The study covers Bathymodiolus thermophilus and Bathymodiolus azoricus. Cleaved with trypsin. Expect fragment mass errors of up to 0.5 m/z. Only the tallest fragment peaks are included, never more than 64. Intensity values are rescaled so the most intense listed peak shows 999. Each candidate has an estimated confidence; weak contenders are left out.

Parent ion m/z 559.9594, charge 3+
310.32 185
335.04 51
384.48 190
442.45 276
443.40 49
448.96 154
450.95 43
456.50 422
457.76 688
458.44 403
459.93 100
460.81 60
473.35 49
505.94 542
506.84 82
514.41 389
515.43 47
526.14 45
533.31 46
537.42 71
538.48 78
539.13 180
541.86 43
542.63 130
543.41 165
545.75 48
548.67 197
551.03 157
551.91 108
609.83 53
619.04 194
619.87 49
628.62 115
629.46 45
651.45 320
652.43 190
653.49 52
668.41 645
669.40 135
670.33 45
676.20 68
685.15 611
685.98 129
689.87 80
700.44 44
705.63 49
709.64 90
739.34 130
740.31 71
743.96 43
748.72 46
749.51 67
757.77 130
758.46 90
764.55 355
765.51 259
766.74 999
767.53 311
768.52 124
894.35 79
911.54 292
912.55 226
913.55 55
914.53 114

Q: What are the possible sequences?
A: RGEVPEVM(+15.99)LNNLYK
Certainty: near certain

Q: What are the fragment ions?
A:
310.32	y2+
384.48	b7++
442.45	b4+
443.40	b4+ M+1
448.96	b8-H2O++
456.50	y7++
457.76	b8++
505.94	y8++
514.41	b9++
537.42	y4+
619.04	y10++
628.62	b11++
651.45	y5+
668.41	b6+ or y11++
685.15	b12++
749.51	b7-H2O+
764.55	y6+
766.74	b13++
911.54	y7+
914.53	b8+

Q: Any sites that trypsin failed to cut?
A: 1 altogether: after R1.